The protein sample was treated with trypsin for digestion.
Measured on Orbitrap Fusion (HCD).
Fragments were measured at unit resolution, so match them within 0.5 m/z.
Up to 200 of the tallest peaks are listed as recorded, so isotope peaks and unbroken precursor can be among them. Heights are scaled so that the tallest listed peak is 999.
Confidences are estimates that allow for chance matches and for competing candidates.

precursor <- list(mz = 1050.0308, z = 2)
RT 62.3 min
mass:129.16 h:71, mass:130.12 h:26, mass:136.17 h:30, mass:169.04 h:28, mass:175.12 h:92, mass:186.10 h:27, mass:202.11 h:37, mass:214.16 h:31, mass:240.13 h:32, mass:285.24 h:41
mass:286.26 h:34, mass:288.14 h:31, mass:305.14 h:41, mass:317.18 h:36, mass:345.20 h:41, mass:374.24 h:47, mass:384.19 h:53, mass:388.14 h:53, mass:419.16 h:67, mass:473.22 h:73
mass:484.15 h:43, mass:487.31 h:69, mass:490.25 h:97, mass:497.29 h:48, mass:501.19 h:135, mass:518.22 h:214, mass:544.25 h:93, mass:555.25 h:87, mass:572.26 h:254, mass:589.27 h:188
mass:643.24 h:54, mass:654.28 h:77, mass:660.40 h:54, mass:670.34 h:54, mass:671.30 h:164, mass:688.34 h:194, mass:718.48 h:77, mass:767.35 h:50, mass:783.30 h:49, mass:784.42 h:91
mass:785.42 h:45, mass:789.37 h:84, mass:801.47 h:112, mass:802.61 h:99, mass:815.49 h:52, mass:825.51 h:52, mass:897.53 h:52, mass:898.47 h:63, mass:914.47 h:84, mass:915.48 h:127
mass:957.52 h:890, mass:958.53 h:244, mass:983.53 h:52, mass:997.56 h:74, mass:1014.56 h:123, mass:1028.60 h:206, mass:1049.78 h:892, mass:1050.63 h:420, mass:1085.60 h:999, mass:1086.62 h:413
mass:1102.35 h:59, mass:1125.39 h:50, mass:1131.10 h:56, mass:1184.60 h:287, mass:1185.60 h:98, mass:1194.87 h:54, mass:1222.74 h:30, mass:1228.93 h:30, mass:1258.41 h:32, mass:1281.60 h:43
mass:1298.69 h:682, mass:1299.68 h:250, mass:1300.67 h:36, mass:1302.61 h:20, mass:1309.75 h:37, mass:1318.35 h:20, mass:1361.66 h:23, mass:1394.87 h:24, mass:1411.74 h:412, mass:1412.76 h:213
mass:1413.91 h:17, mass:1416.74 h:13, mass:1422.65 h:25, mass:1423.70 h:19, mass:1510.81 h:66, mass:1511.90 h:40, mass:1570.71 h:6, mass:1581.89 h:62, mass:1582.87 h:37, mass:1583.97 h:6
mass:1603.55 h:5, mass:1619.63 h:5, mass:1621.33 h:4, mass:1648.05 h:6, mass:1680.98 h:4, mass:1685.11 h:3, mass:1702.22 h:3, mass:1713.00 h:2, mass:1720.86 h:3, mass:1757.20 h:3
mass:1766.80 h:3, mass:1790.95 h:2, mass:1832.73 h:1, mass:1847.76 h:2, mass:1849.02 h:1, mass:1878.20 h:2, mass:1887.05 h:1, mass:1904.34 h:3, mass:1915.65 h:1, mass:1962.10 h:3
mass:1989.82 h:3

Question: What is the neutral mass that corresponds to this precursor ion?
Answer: It is 2098.047 Da, since (m/z − 1.00728) × 2 gives that value.

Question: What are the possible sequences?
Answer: SNCNVAVINVGAPAAGMNAAVR
Conf.: 0.99

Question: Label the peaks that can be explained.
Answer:
175.12 → y(1) +R
345.20 → y(3) +AV
718.48 → y(7)
789.37 → y(8) +A
957.52 → y(10) +PA
1028.60 → y(11) +A
1085.60 → y(12) +G
1184.60 → y(13) +V
1298.69 → y(14) +N
1411.74 → y(15) +I
1510.81 → y(16) +V
1581.89 → y(17) +A
202.11 → b(2) +SN
305.14 → b(3) +C
419.16 → b(4) +N
518.22 → b(5) +V
589.27 → b(6) +A
688.34 → b(7) +V
801.47 → b(8) +I
915.48 → b(9) +N
1014.56 → b(10) +V
1281.60 → y(14)-NH3
288.14 → b(3)-NH3
501.19 → b(5)-NH3
572.26 → b(6)-NH3
670.34 → b(7)-H2O
671.30 → b(7)-NH3
784.42 → b(8)-NH3
897.53 → b(9)-H2O
898.47 → b(9)-NH3
997.56 → b(10)-NH3
1222.74 → b(13)-NH3
490.25 → a(5)
660.40 → a(7)
785.42 → b(8)-NH3 iso1
958.53 → y(10) iso1
1086.62 → y(12) iso1
1185.60 → y(13) iso1
1299.68 → y(14) iso1
1412.76 → y(15) iso1
1511.90 → y(16) iso1
1582.87 → y(17) iso1

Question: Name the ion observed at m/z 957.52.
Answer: Peak m/z 957.52 -> y(10): the last 10 residues (PAAGMNAAVR), charge 1+.